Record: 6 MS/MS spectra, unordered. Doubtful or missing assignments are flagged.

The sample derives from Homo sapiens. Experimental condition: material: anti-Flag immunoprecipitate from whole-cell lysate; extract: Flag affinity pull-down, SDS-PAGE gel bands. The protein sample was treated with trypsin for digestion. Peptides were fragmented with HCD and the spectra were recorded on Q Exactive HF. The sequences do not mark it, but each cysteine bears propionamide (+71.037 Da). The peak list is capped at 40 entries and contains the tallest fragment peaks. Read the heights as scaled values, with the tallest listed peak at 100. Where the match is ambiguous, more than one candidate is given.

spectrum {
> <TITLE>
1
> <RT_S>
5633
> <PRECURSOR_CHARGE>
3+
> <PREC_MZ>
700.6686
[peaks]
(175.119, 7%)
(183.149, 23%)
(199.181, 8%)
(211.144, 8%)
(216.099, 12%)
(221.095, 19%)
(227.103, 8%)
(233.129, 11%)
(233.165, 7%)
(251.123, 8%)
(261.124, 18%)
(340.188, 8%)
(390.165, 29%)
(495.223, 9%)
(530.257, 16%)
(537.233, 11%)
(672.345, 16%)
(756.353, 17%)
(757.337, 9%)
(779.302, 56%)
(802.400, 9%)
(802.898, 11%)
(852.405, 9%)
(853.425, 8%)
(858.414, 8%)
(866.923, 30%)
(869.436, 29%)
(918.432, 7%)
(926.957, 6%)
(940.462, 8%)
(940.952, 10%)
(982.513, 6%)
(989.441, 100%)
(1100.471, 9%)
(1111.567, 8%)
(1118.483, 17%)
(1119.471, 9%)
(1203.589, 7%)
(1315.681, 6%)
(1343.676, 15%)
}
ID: no peptide assigned

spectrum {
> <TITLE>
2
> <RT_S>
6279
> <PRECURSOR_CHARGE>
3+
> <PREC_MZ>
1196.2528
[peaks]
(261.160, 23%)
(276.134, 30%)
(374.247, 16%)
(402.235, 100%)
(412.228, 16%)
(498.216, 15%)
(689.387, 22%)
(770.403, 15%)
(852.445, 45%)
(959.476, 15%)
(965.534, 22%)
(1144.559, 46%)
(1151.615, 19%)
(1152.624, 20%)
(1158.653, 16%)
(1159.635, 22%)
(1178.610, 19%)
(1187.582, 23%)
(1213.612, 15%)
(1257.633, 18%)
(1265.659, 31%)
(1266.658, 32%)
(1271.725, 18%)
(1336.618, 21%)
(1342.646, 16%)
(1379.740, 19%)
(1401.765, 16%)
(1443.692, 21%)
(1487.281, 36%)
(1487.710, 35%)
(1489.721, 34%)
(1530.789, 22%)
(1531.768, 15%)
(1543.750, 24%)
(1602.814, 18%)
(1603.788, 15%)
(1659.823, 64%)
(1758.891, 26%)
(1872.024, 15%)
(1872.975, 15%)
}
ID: ASGATILSTLANLEGEETFEAAMLGQAEEVVQER + a sodium ion in place of a proton (+21.982 Da) (site open) - 40%
Ions assigned:
- 959.48: y8
- 1144.56: y10
- 1257.63: y11
- 1336.62: y24++
- 1443.69: y26++
- 1530.79: y14
- 1543.75: y28++
- 1659.82: y15

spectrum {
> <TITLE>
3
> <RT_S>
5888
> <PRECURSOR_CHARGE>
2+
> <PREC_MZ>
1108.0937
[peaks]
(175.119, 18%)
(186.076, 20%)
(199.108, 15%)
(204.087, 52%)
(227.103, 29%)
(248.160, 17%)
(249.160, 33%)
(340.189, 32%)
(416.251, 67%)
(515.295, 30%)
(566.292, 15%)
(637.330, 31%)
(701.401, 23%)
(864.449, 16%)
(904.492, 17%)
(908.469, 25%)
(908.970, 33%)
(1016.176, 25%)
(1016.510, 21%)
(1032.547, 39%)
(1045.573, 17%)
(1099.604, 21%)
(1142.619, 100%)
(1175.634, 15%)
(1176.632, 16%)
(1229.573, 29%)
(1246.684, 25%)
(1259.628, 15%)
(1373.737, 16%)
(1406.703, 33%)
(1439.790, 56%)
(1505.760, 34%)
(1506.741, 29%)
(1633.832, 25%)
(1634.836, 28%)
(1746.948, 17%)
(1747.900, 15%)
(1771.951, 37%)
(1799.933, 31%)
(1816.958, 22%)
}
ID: VLQQLQVFTFFPESLPATK, carrying a sodium ion in place of a proton (+21.982 Da) at an undetermined site - 40%
Ions assigned:
- 248.16: y2
- 416.25: y4
- 864.45: y8
- 1259.63: y11
- 1406.70: y12
- 1505.76: y13
- 1633.83: y14
- 1634.84: y14 M+1
- 1771.95: a15
- 1799.93: b15

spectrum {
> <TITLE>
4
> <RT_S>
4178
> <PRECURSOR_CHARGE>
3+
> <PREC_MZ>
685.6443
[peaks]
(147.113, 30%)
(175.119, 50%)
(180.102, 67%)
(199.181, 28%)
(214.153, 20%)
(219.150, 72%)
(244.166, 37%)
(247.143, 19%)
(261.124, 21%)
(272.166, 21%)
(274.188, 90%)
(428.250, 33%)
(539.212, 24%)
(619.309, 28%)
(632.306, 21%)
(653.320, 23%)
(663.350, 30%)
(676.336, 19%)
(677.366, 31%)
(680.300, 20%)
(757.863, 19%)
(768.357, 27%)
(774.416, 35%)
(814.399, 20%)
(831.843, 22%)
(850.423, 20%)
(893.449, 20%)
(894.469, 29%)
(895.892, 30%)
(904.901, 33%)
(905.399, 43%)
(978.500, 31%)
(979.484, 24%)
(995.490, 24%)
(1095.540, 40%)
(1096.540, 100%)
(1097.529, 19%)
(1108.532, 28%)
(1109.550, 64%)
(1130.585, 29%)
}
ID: FVEQLGSYDPLPNSHGEK and a calcium ion in place of two protons (+37.947 Da), position not fixed by the fragments - 40%
Ions assigned:
- 147.11: y1
- 219.15: a2
- 247.14: b2
- 768.36: y7
- 831.84: y15-NH3++
- 895.89: y16-H2O++
- 904.90: y16++
- 905.40: y16++ M+1
- 978.50: y9

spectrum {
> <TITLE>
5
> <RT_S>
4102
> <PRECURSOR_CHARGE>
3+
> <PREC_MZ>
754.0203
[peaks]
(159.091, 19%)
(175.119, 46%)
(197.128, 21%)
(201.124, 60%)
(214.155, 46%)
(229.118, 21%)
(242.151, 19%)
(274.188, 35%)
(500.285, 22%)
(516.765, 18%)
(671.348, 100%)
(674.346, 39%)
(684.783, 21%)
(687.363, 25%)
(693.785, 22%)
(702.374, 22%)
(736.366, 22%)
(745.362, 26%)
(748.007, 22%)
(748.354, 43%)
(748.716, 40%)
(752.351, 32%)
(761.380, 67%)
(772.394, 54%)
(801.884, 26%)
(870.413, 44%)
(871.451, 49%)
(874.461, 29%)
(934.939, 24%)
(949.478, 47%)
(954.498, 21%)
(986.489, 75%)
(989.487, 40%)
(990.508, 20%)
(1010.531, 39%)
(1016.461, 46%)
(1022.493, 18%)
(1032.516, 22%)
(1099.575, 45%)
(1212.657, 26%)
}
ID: EVYEHVYETVDISSSPEVR + a sodium ion in place of a proton (+21.982 Da) (site open) - 90%
Species: Homo sapiens
Ions assigned:
- 175.12: y1
- 201.12: a2
- 229.12: b2
- 274.19: y2
- 500.29: y4
- 674.35: y6
- 684.78: b11-H2O++
- 748.01: prec-H2O+++
- 752.35: y13++
- 761.38: y7
- 801.88: y14++
- 870.41: y15++
- 874.46: y8
- 934.94: y16++
- 989.49: y9
- 1016.46: y17++

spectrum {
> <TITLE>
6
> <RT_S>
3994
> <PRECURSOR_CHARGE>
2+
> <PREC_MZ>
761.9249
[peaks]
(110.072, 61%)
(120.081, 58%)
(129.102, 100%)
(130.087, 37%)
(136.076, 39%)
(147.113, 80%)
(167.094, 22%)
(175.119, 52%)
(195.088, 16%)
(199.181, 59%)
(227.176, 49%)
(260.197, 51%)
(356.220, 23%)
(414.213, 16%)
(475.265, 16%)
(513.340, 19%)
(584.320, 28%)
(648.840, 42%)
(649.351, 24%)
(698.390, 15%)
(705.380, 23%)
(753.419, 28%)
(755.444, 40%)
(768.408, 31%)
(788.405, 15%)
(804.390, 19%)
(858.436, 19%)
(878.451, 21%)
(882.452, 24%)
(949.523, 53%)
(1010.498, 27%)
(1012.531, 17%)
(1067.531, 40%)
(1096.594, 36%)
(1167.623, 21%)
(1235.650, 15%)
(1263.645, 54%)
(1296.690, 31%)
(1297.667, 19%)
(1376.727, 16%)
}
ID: no peptide assigned